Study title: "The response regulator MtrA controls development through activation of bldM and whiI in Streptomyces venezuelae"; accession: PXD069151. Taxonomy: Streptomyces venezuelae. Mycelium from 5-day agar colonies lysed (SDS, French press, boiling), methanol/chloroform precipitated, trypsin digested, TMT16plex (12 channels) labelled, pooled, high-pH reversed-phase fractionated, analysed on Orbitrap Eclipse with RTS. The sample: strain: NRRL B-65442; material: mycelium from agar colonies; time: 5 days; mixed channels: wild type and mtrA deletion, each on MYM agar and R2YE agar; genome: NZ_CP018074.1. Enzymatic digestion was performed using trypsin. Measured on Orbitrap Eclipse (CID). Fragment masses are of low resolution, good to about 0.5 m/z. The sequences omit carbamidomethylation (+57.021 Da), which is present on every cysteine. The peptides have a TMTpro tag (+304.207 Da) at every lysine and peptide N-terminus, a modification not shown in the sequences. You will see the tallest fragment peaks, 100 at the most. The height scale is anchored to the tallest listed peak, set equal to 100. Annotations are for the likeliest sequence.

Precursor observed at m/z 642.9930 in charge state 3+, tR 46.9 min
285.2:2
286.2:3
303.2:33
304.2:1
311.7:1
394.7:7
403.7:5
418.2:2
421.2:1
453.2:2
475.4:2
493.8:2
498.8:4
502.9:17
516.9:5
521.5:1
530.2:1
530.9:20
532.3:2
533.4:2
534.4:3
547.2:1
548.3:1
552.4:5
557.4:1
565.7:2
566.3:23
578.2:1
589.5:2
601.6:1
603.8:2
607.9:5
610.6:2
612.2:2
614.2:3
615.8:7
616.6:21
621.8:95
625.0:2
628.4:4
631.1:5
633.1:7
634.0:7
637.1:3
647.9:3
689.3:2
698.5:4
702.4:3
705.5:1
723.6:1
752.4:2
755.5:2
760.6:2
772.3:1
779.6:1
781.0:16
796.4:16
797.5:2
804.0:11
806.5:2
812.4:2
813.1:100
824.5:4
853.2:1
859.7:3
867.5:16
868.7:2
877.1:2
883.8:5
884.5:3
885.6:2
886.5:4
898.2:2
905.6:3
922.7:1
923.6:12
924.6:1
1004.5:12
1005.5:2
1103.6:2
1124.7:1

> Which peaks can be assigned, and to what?
y2-NH3+ (286.2), y2+ (303.2), b2+ (475.4), y8++ (502.9), b7++ (530.9), y9++ (552.4), b8++ (566.3), b9++ (647.9), b10++ (698.5), y6+ (796.4), y6+ isotope (797.5), b12-H2O++ (804.0), b5-H2O+ (806.5), b12++ (813.1), b5+ (824.5), y7+ (867.5), b13++ (877.1), b6-H2O+ (905.6), b6+ (923.6), b6+ isotope (924.6), y8+ (1004.5), y8+ isotope (1005.5)

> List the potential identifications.
GLM[+15.9949]TTVHAYTNDQR - very strong